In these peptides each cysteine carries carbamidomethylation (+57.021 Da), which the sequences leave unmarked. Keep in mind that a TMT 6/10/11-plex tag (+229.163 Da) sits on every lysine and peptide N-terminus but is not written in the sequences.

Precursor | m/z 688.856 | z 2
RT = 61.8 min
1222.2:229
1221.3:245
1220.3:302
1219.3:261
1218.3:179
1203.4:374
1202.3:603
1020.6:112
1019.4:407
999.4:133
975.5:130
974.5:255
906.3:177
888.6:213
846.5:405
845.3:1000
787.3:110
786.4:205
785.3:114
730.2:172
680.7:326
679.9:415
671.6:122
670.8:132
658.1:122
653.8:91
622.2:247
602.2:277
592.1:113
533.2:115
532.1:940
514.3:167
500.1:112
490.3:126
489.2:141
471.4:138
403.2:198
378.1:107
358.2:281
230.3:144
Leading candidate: QLMQDELDR
Probability correct: 0.99
Next best: none in contention
Share of listed intensity explained: 62%; Cleavages seen: 7 of 8; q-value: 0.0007; Protein: Unconventional myosin-Va (Myo5a, Q99104); Protein positions: 1170-1178; Taxon: Mus musculus; Neutral mass: 1375.697 Da; Residues whose order the peaks leave open: L7-D8
Peak assignments:
b1	358.2
y3	403.2
b2	471.4
y4-H2O	514.3
y4	532.1
y4 isotope	533.2
b3	602.2
prec-H2O++	679.9
b4	730.2
b5	845.3
b5 isotope	846.5
y7	906.3
b6	974.5
b6 isotope	975.5
y8	1019.4
y8 isotope	1020.6
b8	1202.3
b8 isotope	1203.4

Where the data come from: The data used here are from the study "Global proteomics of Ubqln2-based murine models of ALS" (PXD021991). Organisms in this study: Homo sapiens and Mus musculus. Urea lysis, reduction/alkylation, methanol-chloroform precipitation, LysC/trypsin digestion, TMT10-plex labelling, basic-pH reversed-phase fractionation (12 fractions), nanoLC C18 with SPS-MS3 on an Orbitrap Fusion. Experimental condition: material: hippocampus; tmt channels: Ubqln2 knockout and wild type littermates mixed; method: TMT10-plex SPS-MS3, Orbitrap Fusion; fraction: 9. Protease: trypsin. Fragmentation type: CID. The fragment scans are low resolution (about ±0.5 m/z).